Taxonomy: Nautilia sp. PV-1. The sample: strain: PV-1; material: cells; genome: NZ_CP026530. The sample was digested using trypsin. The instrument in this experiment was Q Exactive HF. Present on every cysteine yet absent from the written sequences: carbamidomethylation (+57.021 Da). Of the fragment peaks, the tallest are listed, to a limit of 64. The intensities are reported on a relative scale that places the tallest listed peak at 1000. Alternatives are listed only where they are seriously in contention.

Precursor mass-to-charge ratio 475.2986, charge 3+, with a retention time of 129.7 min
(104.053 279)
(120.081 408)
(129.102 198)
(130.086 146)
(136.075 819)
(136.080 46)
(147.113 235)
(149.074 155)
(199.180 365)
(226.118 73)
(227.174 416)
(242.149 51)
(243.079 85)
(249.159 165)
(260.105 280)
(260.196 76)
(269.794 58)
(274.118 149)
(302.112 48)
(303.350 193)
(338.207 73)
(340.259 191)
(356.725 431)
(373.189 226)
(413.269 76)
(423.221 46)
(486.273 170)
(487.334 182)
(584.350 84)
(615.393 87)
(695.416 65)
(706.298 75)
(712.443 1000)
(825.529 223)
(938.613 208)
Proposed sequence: MQLIILPQALRK
Posterior probability: 99%
Mods: none | Molecular formula: C65H118N18O15S | Theoretical neutral mass: 1422.8745 Da | Share of listed intensity explained: 68% | Backbone bonds with an ion: 8 of 11 | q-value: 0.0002 | Source protein: Putative glutamine transport system permease protein GlnP (NAMH_0583, B9L8P1) | Measured neutral mass: 1422.874 Da | Order not fixed by the main ion series: M1-Q2, A9-R11
Assignments:
Imm-M: 104.053
y1-H2O+: 129.102
y1-NH3+: 130.086
y1+: 147.113
internal LI-CO: 199.180
internal PQ: 226.118
internal LI: 227.174
internal QL: 242.149
b2-NH3+: 243.079
b2+: 260.105
internal LII: 340.259
y6++: 356.725
b3+: 373.189
y7++: 413.269
b4+: 486.273
y4+: 487.334
y5+: 615.393
b6-NH3+: 695.416
b6+: 712.443
y7+: 825.529
y8+: 938.613